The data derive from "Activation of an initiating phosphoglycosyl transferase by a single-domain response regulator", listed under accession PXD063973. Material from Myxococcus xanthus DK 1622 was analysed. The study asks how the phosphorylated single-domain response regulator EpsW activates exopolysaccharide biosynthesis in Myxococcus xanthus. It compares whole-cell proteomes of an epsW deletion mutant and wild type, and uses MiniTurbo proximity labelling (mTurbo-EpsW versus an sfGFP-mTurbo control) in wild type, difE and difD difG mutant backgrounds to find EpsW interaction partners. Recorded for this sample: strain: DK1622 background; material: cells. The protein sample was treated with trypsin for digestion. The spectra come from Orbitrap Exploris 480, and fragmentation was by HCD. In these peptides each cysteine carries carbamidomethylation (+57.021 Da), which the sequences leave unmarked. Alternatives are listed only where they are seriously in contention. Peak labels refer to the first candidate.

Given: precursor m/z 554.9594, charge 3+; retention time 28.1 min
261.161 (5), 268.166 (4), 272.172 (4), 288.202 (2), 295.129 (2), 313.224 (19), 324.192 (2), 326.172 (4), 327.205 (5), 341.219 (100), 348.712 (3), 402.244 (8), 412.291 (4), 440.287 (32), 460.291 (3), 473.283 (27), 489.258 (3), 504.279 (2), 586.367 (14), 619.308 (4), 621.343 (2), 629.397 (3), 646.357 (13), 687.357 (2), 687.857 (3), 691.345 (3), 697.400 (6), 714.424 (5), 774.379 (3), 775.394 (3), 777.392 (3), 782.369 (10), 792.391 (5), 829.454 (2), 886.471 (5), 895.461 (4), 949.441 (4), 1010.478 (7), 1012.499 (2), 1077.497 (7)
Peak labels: 288.20 is y2 +IR; 402.24 is y3 +N; 473.28 is y4 +A; 586.37 is y5 +L; 714.42 is y6 +Q; 829.45 is y7 +D; 886.47 is y8 +G; 460.29 is b4; 646.36 is b6 +AD; 777.39 is b7 +M; 949.44 is b9 +GD; 1077.50 is b10 +Q; 697.40 is y6-17
Proposed sequence: KFAIADMGDQLANIR (0.99)
Modified residues: none; Elemental formula: C72H119N21O22S; Precursor error: +0.3 ppm; Bond coverage: 9 of 14; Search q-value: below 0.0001; Protein match: DNA 3'-5' helicase (MXAN_1992, Q1DAU6); Species: Myxococcus xanthus; Measured neutral mass: 1661.856 Da; Residues whose order the peaks leave open: K1-I4, A5-D6, I14-R15